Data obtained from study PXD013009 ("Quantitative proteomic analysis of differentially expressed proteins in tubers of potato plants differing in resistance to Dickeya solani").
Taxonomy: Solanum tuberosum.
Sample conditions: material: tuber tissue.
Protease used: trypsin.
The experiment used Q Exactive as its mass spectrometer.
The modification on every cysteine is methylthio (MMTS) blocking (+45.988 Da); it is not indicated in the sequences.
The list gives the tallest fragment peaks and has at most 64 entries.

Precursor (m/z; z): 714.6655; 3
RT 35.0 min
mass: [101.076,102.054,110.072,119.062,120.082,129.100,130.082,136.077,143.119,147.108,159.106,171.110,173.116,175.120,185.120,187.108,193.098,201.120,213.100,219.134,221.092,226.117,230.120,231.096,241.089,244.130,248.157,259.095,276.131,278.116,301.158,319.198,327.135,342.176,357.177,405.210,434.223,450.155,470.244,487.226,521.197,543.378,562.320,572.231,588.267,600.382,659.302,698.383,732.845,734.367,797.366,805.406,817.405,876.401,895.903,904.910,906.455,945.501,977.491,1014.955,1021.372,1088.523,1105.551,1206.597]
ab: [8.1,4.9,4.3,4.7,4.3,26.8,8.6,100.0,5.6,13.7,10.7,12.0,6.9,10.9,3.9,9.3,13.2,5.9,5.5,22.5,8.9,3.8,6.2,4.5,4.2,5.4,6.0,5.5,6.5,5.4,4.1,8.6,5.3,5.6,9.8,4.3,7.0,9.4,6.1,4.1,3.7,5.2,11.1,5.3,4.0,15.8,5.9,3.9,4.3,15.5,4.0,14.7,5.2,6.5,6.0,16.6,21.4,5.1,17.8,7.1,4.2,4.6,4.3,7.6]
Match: LGYGGTEEETQATAGDKDATK
Posterior probability: 0.99
PTMs: none
Molecular formula: C88H140N24O38
Monoisotopic mass: 2140.9760 Da
Mass error: -0.6 ppm
Share of listed intensity explained: 51%
Cleavages seen: 14 of 20
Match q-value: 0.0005
Neutral mass: 2140.975 Da
Peak identities:
y(3) 319.198
y(4) 434.223
y(5) 562.320
y(7) 734.367
y(8) 805.406
y(9) 906.455
y(10) 977.491
y(11) 1105.551
y(12) 1206.597
y(14)^2+ 732.845
y(15)^2+ 797.366
y(17)^2+ 876.401
y(18)^2+ 904.910
y(20)^2+ 1014.955
y(11)-NH3 1088.523
y(18)-H2O^2+ 895.903
a(2) 143.119
internal GY-CO 193.098
internal GY 221.092
internal TE 231.096
internal DK 244.130
internal GYG 278.116
E immonium 102.054
Y immonium 136.077